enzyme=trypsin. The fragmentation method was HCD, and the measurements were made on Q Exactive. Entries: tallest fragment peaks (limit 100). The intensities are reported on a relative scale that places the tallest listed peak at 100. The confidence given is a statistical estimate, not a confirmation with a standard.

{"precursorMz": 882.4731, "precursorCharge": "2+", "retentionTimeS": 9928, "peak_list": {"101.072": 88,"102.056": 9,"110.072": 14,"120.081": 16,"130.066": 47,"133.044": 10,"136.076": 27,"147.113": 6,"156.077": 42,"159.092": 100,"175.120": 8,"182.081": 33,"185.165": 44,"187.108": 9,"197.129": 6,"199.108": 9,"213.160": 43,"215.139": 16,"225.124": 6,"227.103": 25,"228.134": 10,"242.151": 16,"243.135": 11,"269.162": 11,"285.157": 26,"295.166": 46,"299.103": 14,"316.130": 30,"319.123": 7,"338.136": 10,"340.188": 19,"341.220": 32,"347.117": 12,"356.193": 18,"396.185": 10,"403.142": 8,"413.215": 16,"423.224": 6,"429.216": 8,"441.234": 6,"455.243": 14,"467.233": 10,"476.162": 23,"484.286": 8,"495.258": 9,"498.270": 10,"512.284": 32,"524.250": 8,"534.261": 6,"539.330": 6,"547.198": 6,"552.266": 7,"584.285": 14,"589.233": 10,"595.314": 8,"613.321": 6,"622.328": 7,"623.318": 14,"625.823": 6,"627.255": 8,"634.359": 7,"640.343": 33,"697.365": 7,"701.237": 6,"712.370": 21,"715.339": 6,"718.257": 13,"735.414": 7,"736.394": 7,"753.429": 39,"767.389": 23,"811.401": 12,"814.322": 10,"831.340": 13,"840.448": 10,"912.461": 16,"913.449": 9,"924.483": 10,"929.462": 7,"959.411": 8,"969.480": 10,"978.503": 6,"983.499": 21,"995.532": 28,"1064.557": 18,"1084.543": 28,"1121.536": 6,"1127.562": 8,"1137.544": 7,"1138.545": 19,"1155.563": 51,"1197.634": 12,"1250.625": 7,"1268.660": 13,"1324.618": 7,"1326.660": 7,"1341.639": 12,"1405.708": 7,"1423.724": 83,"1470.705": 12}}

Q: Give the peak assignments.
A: y1 +H at 156.08 | y2 +I at 269.16 | y3 +W at 455.24 | y4 +E at 584.29 | y5 +I at 697.37 | y7 +TN at 912.46 | y8 +A at 983.50 | y9 +T at 1084.54 | y10 +L at 1197.63 | y11 +E at 1326.66 | y12 +P at 1423.72 | y12 2+ at 712.37 | b2 +VL at 213.16 | b3 +Q at 341.22 | y9-NH3 2+ at 534.26 | y12-H2O at 1405.71 | y13-H2O 2+ at 767.39 | a2 at 185.17 | int. PEL at 340.19 | int. IEW at 429.22 | int. PELT at 441.23 | int. PELTAT at 613.32 | imm(Q) at 101.07 | imm(E) at 102.06 | imm(H) at 110.07 | imm(W) at 159.09

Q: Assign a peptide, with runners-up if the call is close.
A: VLQPELTATNIEWIH
Estimated confidence: firm, 99%
Other candidates: none in contention

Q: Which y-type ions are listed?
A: y1, y2, y3, y4, y5, y7, y8, y9, y10, y11 and y12.

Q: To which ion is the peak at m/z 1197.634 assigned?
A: What appears at m/z 1197.634 is y10, namely the last 10 residues (LTATNIEWIH), charge 1+.

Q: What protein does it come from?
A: Cytochrome c oxidase subunit 1 (MT-CO1, P18943, Gallus gallus), residues 482 to 496; the same sequence is also encoded elsewhere (other genes: 2).

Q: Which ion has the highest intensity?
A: m/z 159.092, ion imm(W), the immonium ion of tryptophan.